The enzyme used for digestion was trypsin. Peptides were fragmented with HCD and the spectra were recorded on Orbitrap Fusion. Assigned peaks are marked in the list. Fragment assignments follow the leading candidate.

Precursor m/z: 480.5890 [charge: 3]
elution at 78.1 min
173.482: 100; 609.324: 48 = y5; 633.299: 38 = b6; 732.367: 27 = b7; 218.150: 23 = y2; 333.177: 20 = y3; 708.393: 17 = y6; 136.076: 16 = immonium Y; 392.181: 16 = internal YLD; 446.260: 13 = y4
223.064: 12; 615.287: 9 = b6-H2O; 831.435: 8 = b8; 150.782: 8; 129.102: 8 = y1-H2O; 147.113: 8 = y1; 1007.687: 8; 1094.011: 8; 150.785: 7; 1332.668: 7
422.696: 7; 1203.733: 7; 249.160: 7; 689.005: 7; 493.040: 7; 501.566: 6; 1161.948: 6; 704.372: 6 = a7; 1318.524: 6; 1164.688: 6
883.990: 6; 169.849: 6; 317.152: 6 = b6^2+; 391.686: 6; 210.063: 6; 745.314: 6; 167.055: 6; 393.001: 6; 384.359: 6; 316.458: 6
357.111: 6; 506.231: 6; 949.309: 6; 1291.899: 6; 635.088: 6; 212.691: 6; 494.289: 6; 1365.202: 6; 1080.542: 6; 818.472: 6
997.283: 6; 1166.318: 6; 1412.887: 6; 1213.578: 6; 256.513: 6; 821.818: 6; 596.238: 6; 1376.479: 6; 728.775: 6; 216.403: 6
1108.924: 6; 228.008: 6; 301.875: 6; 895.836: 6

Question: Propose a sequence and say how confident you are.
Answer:
  KNGFADVVYLDAK (prob. 99%)

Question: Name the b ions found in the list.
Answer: b6, b7 and b8.

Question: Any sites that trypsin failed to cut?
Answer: 1, namely after K1.

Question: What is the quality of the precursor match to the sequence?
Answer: The calculated m/z is 480.5892, so the error is -0.3 ppm.